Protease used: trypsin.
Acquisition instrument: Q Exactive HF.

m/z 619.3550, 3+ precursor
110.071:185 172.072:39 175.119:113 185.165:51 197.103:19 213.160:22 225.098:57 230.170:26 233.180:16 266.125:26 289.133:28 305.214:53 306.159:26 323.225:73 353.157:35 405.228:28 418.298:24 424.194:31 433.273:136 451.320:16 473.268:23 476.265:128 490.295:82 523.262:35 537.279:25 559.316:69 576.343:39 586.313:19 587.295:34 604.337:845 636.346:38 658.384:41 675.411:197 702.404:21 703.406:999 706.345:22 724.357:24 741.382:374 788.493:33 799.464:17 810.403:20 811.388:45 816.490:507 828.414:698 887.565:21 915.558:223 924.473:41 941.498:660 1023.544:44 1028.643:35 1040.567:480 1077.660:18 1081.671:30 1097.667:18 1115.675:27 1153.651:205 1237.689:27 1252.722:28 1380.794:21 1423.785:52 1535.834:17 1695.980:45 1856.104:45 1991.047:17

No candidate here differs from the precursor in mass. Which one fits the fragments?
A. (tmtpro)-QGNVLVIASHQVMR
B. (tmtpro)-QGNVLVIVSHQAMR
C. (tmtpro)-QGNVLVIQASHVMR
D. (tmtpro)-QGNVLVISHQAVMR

Choice D, (tmtpro)-QGNVLVISHQAVMR.

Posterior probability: 99%
Annotation: y1 at 175.119, y2 at 306.159, y3 at 405.228, y4 at 476.265, y6 at 741.382, y7 at 828.414, y8 at 941.498, y9 at 1040.567, y10 at 1153.651, y13 at 1423.785, b1 at 433.273, b2 at 490.295, b3 at 604.337, b4 at 703.406, b5 at 816.490, b6 at 915.558, b7 at 1028.643, b8 at 1115.675, b10 at 1380.794, y2-NH3 at 289.133, y5-NH3 at 587.295, y6-NH3 at 724.357, y7-H2O at 810.403, y7-NH3 at 811.388, y8-NH3 at 924.473, y9-NH3 at 1023.544, b2-NH3 at 473.268, b5-NH3 at 799.464, b8-H2O at 1097.667, a3 at 576.343, a4 at 675.411, a5 at 788.493, a6 at 887.565, internal GN at 172.072, internal VL-CO at 185.165, internal SH-CO at 197.103, internal VL at 213.160, internal SH at 225.098, internal HQ at 266.125, internal SHQ at 353.157, internal SHQA at 424.194, Imm-H at 110.071, cleaved tag at 305.214